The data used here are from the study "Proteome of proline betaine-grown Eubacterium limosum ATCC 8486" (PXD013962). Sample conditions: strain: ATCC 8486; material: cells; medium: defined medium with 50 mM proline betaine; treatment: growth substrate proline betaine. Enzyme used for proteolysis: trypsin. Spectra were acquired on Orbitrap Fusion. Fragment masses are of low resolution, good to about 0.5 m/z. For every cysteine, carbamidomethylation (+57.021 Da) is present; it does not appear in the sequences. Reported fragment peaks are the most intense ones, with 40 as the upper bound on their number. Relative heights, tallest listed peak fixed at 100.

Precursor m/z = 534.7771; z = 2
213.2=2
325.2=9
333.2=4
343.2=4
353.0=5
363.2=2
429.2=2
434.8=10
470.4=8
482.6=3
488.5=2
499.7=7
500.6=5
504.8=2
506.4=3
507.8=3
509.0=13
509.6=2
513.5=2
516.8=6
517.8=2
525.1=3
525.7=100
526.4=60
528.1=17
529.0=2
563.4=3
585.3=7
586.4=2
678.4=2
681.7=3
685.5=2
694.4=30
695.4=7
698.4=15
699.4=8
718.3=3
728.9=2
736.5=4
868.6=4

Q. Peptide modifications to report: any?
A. No modifications to list.

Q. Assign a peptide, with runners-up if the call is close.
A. EAGIIDHWK, probability 0.99

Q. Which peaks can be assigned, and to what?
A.
mz,ion
333.2,y2 +WK
585.3,y4 +DH
698.4,y5 +I
868.6,y7 +GI
434.8,y7^2
736.5,b7
718.3,b7-H2O
343.2,a4
525.7,parent-H2O^2
586.4,y4 13C
699.4,y5 13C

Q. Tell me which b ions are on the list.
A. b7.

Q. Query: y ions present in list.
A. y2, y4, y5 and y7.